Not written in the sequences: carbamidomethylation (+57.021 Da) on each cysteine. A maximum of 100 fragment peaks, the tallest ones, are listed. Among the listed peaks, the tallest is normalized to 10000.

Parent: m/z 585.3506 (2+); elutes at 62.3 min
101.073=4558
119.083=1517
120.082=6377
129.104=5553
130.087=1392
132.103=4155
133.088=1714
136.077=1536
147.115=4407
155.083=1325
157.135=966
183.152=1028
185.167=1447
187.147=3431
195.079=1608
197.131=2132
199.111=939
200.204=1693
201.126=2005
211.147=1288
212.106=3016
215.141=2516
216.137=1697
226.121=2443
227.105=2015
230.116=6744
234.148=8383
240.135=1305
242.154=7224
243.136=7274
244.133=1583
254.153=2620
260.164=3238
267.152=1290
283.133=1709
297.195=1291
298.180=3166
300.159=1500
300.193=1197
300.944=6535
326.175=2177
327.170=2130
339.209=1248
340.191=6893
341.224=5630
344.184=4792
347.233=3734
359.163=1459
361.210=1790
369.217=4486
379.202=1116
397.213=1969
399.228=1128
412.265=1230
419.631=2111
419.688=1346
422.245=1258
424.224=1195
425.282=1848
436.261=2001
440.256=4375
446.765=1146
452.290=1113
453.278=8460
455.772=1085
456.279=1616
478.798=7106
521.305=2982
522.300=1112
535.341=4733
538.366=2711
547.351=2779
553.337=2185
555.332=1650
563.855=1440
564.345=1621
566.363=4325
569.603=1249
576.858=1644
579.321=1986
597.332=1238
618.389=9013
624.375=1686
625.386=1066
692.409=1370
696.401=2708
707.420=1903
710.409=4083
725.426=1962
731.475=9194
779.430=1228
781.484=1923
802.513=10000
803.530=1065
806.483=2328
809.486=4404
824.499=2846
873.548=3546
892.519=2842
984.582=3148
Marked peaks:
  132.103 y1
  260.164 y2
  361.210 y3
  211.147 b2
  340.191 b3
  453.278 b4
  566.363 b5
  809.486 b8
  242.154 y2-H2O
  243.136 y2-NH3
  344.184 y3-NH3
  692.409 b7-H2O
  892.519 b9-H2O
  183.152 a2
  425.282 a4
  538.366 a5
  101.073 immonium Q
Peptide: LPELISGVTQL - 99%
Modifications: none
Chemical formula: C53H92N12O17
Precursor mass error: +13.9 ppm
Share of listed intensity explained: 24%
Backbone bonds with an ion: 7 of 10
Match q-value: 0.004
Peptide ends: one end was not made by the enzyme
Residues whose order the peaks leave open: L1-P2, S6-V8

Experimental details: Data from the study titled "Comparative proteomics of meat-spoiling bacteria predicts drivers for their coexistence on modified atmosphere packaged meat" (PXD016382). Experimental condition: material: bacterial cells; medium: meat simulation medium; time: exponential growth phase. The digest was prepared with trypsin. The instrument in this experiment was Q Exactive HF-X; ions were fragmented by HCD.